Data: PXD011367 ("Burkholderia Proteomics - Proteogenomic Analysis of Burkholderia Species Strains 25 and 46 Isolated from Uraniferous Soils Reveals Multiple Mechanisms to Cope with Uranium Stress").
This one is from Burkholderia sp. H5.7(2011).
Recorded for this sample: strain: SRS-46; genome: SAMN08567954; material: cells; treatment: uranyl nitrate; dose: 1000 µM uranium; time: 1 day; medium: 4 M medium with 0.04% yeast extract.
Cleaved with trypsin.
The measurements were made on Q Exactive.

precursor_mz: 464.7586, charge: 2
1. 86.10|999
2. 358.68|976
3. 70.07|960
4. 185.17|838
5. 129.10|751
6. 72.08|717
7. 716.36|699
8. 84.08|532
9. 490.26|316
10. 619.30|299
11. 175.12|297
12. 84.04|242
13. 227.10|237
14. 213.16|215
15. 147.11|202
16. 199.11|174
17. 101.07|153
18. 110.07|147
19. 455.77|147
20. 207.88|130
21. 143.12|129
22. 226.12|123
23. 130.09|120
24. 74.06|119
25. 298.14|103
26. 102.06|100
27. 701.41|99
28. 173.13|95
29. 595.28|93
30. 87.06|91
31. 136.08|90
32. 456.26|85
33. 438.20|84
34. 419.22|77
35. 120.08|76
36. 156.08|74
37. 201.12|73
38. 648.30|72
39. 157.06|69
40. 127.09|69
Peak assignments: 70.07 Imm-P, 72.08 Imm-V, 84.04 Imm-E-H2O, 84.08 Imm-K-NH3, 86.10 Imm-L/I, 87.06 Imm-N, 102.06 Imm-E, 129.10 y1-H2O+, 130.09 y1-NH3+, 147.11 y1+, 185.17 a2+, 199.11 internal-PE-CO, 213.16 b2+, 227.10 internal-PE, 298.14 internal-PEA, 358.68 y7++, 419.22 y4+, 490.26 y5+, 619.30 y6+, 716.36 y7+
Possible sequences:
1) VIPEASANK	secure
Modified residues: none | Formula: C40H69N11O14 | Theoretical neutral mass: 927.5025 Da | Error: +0.1 ppm | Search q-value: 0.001 | Neutral mass: 927.503 Da | Stretches of unproven order: V1-I2, S6-N8